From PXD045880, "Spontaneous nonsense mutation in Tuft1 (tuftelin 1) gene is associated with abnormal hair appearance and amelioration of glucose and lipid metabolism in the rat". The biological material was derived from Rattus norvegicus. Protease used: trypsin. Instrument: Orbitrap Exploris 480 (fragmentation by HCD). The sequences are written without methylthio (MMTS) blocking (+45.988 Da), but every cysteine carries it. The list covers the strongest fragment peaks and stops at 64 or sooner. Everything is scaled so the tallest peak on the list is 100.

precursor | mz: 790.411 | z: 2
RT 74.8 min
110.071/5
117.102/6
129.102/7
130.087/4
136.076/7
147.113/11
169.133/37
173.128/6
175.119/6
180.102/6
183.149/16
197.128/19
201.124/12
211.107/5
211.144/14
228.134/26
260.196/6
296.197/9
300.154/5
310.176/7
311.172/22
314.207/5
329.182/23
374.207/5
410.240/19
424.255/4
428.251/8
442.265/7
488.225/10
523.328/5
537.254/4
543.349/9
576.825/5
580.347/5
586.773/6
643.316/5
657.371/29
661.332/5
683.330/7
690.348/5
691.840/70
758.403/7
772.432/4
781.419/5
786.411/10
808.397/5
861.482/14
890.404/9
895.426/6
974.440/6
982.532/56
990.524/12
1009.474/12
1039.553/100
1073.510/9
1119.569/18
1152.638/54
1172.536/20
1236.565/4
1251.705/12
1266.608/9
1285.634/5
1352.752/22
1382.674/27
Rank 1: VTLM(ox)EEGFNPSVIK [90%]
Modifications: oxidation on M4 | Elemental formula: C70H114N16O23S | Calculated mass: 1578.7963 Da | Cleavages seen: 8 of 13 | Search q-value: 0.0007 | Precursor neutral mass: 1578.807 Da
Assignments: 129.102 -> y1-H2O | 130.087 -> y1-NH3 | 147.113 -> y1 | 173.128 -> a2 | 201.124 -> b2 | 260.196 -> y2 | 296.197 -> b3-H2O | 314.207 -> b3 | 543.349 -> y5 | 690.348 -> y12^2 | 758.403 -> precursor-CH4SO^2 | 861.482 -> y8 | 990.524 -> y9 | 1119.569 -> y10 | 1266.608 -> y11
Likely also present: VQTVLGPVEPSQLGR (2+), giving 175.119 -> y1 | 228.134 -> b2 | 329.182 -> b3 | 428.251 -> b4 | 657.371 -> y6 | 786.411 -> y7 | 982.532 -> y9 | 1039.553 -> y10 | 1152.638 -> y11 | 1251.705 -> y12 | 1352.752 -> y13